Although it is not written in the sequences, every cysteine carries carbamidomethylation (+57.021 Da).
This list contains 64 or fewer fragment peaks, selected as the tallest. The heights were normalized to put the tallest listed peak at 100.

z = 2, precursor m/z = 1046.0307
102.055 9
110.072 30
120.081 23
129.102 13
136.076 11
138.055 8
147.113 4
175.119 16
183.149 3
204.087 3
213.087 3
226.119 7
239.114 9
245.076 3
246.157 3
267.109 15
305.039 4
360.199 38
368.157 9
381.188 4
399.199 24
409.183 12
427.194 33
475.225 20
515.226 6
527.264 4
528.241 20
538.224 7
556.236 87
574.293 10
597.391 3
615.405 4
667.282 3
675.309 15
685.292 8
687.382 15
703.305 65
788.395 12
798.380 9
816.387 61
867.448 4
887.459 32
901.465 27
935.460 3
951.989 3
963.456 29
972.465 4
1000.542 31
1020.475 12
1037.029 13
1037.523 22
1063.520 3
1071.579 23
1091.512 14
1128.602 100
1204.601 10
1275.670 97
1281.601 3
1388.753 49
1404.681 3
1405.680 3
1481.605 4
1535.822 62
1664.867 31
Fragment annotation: 175.119: y1, 246.157: y2, 360.199: y3, 475.225: y4, 574.293: y5, 687.382: y6, 887.459: y8, 1000.542: y9, 1071.579: y10, 1128.602: y11, 1275.670: y12, 1388.753: y13, 1535.822: y14, 1664.867: y15, 901.465: y16 2+, 951.989: y17 2+, 427.194: b4, 556.236: b5, 703.305: b6, 816.387: b7, 963.456: b8, 1020.475: b9, 1091.512: b10, 1204.601: b11, 1404.681: b13, 409.183: b4-H2O, 538.224: b5-H2O, 685.292: b6-H2O, 798.380: b7-H2O, 399.199: a4, 528.241: a5, 675.309: a6, 788.395: a7, 935.460: a8, 1063.520: a10, 1037.029: parent-H2O 2+, 1037.523: parent-NH3 2+, 239.114: internal TH, 267.109: internal HE, 368.157: internal THE, 515.226: internal THEF, 527.264: internal HEFL, 102.055: imm(E), 110.072: imm(H), 120.081: imm(F), 1405.680: b13 iso1
Candidates:
1) STTHEFLFGALAELVDNAR: 0.99
Chemical formula: C93H143N25O30 | Calculated monoisotopic mass: 2090.0433 Da | Precursor mass error: +1.7 ppm | Explained intensity: 93% | Taxon: Homo sapiens | Neutral mass: 2090.047 Da

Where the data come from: This sample is of Homo sapiens origin. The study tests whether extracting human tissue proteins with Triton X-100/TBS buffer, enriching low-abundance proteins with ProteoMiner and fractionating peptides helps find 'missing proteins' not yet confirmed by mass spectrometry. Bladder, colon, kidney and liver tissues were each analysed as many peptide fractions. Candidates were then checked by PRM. The data were collected using HCD fragmentation.